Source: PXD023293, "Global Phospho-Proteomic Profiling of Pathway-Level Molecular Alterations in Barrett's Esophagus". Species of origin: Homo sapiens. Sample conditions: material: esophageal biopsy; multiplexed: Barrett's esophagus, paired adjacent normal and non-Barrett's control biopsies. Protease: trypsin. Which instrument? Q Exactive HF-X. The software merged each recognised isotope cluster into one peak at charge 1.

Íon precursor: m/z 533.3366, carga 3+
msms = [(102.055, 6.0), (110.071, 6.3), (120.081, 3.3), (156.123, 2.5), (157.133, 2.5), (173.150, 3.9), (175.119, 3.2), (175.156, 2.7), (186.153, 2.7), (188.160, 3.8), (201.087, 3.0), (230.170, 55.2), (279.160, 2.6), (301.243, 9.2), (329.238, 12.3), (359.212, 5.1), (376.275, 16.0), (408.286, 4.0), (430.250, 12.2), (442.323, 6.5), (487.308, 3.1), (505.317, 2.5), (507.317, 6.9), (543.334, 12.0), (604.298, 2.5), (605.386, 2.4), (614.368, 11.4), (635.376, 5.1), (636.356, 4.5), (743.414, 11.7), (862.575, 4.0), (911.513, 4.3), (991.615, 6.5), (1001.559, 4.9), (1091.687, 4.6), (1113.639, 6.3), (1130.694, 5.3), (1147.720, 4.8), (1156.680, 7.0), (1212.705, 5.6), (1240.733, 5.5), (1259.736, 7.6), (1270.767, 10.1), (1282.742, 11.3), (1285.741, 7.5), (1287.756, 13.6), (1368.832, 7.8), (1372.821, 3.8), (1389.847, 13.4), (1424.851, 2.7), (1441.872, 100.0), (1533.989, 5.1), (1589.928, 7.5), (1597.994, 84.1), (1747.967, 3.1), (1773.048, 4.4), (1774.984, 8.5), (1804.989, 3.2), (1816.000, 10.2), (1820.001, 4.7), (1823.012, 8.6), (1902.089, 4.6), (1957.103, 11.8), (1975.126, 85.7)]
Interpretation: [TMT6plex]-VLYK[TMT6plex]EMK[TMT6plex]
Confidence: probable, 90%
Alternative assignments: none in contention
PTMs: a TMT 6/10/11-plex tag on the N-terminus, a TMT 6/10/11-plex tag on K4 and a TMT 6/10/11-plex tag on K7; Formula: C66[13C]12H131N12[15N]3O17S; Monoisotopic mass: 1596.9882 Da; Backbone bonds with an ion: 6 of 6; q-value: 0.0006; Observed mass: 1596.988 Da; Order taken from the database: none
Fragment assignments:
102.055: immonium E
230.170: whole tag
301.243: a1
329.238: b1
376.275: y1
442.323: b2
507.317: y2
605.386: b3
636.356: y3
1091.687: b5
1156.680: y5
1597.994: p